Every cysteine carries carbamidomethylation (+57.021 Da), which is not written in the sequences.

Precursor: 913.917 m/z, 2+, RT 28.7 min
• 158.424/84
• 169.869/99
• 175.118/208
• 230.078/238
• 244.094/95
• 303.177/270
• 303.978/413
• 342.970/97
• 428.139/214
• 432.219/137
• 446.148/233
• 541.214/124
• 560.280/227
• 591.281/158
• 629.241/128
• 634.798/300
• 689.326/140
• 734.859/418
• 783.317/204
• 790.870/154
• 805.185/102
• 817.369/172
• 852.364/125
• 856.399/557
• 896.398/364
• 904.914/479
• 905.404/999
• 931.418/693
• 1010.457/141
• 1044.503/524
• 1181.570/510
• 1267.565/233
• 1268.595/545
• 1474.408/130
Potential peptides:
1) DNESLSHLNQEQEQR	secure, 99%
Calculated monoisotopic mass: 1825.8191 Da | Backbone bonds with an ion: 14 of 14 | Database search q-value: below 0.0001 | Protein's organism: Bos taurus | Observed mass: 1825.819 Da
What each peak is:
* 905.404 = precursor-NH3^2+
* 931.418 = y7
* 856.399 = y14^2+
* 1268.595 = y10
* 1044.503 = y8
* 1181.570 = y9
* 904.914 = precursor-H2O^2+
* 734.859 = y12^2+
* 896.398 = b8
* 634.798 = y10^2+
* 303.177 = y2
* 230.078 = b2
* 446.148 = b4
* 1267.565 = b11
* 560.280 = y4
* 428.139 = b4-H2O
* 175.118 = y1
* 783.317 = b7
* 817.369 = y6
* 591.281 = y9^2+
* 790.870 = y13-NH3^2+
* 1010.457 = b9
* 689.326 = y5
* 432.219 = y3
* 629.241 = b6-NH3
* 244.094 = int NE

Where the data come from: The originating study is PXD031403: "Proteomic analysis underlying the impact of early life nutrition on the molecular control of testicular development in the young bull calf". This sample is of Bos taurus origin. The digest was prepared with trypsin. Recorded with HCD fragmentation (instrument: Q Exactive).